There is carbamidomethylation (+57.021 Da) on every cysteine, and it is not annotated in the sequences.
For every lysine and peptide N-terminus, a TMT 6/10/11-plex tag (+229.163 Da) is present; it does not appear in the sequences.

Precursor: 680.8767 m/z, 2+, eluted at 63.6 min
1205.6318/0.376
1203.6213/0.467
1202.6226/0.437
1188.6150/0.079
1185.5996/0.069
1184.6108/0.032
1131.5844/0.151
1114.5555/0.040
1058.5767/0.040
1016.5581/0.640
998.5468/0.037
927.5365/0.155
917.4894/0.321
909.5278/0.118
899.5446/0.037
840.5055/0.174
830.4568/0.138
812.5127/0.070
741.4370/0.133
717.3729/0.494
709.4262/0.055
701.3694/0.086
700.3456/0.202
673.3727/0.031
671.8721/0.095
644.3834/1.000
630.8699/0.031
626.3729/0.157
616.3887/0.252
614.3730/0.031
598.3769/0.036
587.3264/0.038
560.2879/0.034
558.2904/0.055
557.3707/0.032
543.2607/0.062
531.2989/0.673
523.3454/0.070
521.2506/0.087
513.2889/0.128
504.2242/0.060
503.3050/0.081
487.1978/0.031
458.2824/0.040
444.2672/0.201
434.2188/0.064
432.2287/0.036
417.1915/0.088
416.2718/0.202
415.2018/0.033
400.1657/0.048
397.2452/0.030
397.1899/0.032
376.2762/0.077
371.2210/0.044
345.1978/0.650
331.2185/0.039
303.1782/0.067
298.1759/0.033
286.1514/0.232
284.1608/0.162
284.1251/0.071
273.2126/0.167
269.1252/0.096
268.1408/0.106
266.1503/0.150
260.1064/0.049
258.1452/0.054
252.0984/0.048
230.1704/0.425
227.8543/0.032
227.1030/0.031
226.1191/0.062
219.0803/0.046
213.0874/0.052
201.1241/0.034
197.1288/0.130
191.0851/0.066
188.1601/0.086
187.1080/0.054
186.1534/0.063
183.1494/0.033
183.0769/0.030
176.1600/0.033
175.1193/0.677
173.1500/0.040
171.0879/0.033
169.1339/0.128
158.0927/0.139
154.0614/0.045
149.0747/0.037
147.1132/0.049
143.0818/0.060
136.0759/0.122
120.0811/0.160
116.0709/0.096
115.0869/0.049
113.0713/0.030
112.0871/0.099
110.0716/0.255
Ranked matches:
* DVSLPVSMQR	0.99
Modified residues: only the fixed ones; Monoisotopic mass: 1359.7383 Da; Precursor error: +0.4 ppm; Matched intensity: 67%; Cleavages seen: 9 of 9; From protein: Mec2 (Mec2, Q9VWL0); Order taken from the database: none
Interpreted peaks: immonium R-NH3 112.0871; y(1)-NH3 158.0927; internal PV-CO 169.1339; y(1) 175.1193; internal VS 187.1080; internal SM-CO 191.0851; internal PV 197.1288; internal SL 201.1241; internal SM 219.0803; tag ion 230.1704; internal MQ 260.1064; internal PVS-H2O 266.1503; internal PVS 284.1608; y(2)-NH3 286.1514; internal SLP 298.1759; y(2) 303.1782; b(1) 345.1978; internal VSLP 397.2452; internal PVSM 415.2018; a(2) 416.2718; y(3)-NH3 417.1915; y(3) 434.2188; b(2) 444.2672; a(3) 503.3050; y(4)-NH3 504.2242; b(3)-H2O 513.2889; y(4) 521.2506; b(3) 531.2989; internal PVSMQ 543.2607; a(4) 616.3887; b(4)-H2O 626.3729; b(4) 644.3834; precursor-H2O 2+ 671.8721; y(6)-NH3 700.3456; y(6) 717.3729; b(5) 741.4370; a(6) 812.5127; y(7) 830.4568; b(6) 840.5055; a(7) 899.5446; b(7)-H2O 909.5278; y(8) 917.4894; b(7) 927.5365; y(9)-H2O 998.5468; y(9) 1016.5581; b(8) 1058.5767

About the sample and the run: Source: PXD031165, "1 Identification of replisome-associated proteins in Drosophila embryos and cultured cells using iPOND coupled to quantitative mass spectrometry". The sample was prepared from Drosophila melanogaster. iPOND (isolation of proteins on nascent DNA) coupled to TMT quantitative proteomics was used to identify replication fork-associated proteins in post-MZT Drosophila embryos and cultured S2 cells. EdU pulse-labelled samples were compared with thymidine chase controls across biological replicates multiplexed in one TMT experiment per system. Recorded for this sample: extract: iPOND streptavidin pull-down of EdU-labelled nascent chromatin; multiplexed conditions: EdU pulse and thymidine chase replicates. The proteins underwent trypsin digestion. Fragmentation used: HCD.